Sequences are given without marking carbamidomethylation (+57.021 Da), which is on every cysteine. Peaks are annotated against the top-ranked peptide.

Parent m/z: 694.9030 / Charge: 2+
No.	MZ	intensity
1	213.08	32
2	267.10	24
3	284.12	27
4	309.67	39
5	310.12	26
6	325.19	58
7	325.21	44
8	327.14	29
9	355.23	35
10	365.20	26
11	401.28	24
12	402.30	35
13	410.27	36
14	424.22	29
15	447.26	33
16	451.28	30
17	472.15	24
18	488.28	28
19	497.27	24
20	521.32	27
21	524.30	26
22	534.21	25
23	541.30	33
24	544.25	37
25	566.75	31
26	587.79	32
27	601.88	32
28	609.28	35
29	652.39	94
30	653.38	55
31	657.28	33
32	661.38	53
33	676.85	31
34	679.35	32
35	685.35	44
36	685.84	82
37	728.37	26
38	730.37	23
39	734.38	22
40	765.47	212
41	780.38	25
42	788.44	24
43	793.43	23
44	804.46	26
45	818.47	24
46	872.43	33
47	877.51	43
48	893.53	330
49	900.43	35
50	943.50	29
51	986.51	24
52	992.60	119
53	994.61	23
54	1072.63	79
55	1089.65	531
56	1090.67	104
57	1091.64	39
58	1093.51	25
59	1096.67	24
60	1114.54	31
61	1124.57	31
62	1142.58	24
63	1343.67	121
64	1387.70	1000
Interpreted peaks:
mz,ion
652.39,y5
765.47,y6 +I
893.53,y7 +Q
447.26,y7(2+)
992.60,y8 +V
1089.65,y9 +P
521.32,y4-17
1072.63,y9-17
325.19,internal-PVQ
Matches:
  GELPVQINHILR | 90%
PTMs: none
Backbone bonds with an ion: 5 of 11
From protein: Prominin-2 (Prom2, Q3UUY6)
Species: Mus musculus
Neutral mass: 1387.791 Da

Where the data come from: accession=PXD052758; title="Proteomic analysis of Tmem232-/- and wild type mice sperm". The sample material stems from Mus musculus. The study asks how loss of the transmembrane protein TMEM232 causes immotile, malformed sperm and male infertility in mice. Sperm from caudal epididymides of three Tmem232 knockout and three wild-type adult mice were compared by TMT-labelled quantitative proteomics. Conditions of this sample: material: sperm from caudal epididymis; time: 8 weeks old; multiplexed genotypes: Tmem232 knockout and wild type. Digestion of the proteins employed trypsin. The instrument was timsTOF Pro. Where isotope peaks gave a fragment's charge, it was converted to its singly charged m/z.